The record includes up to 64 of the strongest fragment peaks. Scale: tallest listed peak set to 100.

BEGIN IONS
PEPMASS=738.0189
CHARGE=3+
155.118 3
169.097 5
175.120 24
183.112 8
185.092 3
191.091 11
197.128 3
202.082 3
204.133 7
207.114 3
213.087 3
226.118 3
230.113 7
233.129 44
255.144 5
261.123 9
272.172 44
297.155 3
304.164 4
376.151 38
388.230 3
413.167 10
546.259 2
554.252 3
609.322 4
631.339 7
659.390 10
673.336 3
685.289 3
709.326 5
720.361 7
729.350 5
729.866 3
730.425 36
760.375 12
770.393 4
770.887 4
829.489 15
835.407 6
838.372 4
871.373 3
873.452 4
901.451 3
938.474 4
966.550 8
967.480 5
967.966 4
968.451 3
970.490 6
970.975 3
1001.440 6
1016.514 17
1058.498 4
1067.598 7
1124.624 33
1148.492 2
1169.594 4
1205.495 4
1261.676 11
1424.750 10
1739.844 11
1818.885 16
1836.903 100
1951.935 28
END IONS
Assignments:
mz,ion
175.120,y1
388.230,y4
659.390,y7
730.425,y8
829.489,y9
966.550,y10
1067.598,y11
1124.624,y12
1261.676,y13
631.339,y13++
1424.750,y14
770.393,y15++
1739.844,y17
1836.903,y18
1951.935,y19
261.123,b2
376.151,b3
1818.885,y18-H2O
967.480,y19-H2O++
967.966,y19-NH3++
233.129,a2
169.097,int. PA
185.092,int. DP-CO
213.087,int. DP
230.113,int. AGT
413.167,int. DPAE
770.887,y15++ isotope
Assignment: PYDPAEDYHGTHVAGTIAAAR
Match probability: 99%
Modifications: none
Molecular formula: C97H142N28O32
Precursor error: +0.2 ppm
Matched intensity: 68%
Backbone bonds with an ion: 14 of 20
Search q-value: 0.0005
Precursor neutral mass: 2211.035 Da
Residues the ladder does not order: P1-Y2, A5-E6, G15-I17

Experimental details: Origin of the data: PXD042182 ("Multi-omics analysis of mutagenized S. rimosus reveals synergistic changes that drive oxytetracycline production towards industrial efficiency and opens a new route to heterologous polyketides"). This sample is of Streptomyces rimosus subsp. rimosus origin. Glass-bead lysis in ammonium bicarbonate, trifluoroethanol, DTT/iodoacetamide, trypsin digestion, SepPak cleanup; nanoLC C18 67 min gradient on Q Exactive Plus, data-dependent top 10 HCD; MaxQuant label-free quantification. Sample details: material: cells. Proteins were cut into peptides with trypsin. The software merged each recognised isotope cluster into one peak at charge 1.